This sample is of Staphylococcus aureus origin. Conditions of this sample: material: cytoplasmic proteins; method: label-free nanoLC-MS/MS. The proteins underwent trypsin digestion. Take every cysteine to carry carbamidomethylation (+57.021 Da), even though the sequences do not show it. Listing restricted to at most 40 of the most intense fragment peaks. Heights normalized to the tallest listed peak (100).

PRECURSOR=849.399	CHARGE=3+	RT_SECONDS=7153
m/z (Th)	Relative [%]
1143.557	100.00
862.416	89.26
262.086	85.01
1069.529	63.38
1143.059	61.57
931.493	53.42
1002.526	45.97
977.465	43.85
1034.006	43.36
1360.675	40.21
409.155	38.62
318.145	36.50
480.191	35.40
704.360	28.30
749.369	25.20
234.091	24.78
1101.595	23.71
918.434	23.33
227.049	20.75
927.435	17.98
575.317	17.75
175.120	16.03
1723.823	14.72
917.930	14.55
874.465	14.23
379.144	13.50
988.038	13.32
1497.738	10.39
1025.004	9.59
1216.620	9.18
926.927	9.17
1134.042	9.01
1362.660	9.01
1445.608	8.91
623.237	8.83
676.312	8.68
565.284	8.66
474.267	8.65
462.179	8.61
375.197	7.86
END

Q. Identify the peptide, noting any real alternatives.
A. TCFALTEPEHGSDVAGGLETVAER 0.99

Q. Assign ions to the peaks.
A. 175.120 (y1), 375.197 (y3), 474.267 (y4), 575.317 (y5), 704.360 (y6), 874.465 (y8), 931.493 (y9), 1002.526 (y10), 1101.595 (y11), 1216.620 (y12), 1360.675 (y14), 1497.738 (y15), 749.369 (y15^2+), 1723.823 (y17), 862.416 (y17^2+), 977.465 (y19^2+), 1034.006 (y20^2+), 1069.529 (y21^2+), 1143.059 (y22^2+), 262.086 (b2), 409.155 (b3), 480.191 (b4), 1445.608 (b13), 917.930 (y18-18^2+), 918.434 (y18-17^2+), 1025.004 (y20-18^2+), 1134.042 (y22-18^2+), 462.179 (b4-18), 676.312 (b6-18), 234.091 (a2), 379.144 (internal CFA), 1143.557 (y22^2+ isotope)

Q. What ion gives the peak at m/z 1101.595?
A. The ion observed at m/z 1101.595 is y11. It represents the last 11 residues (VAGGLETVAER), charge 1+.

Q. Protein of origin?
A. Glutaryl-CoA dehydrogenase (EIH03_05725, A0AB37XU80), residues 142 to 165 (other genes whose proteins hold it: 13).

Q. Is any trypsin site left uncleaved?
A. It has none.

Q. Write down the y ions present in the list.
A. y1, y3, y4, y5, y6, y8, y9, y10, y11, y12, y14, y15, y17, y19, y20, y21 and y22.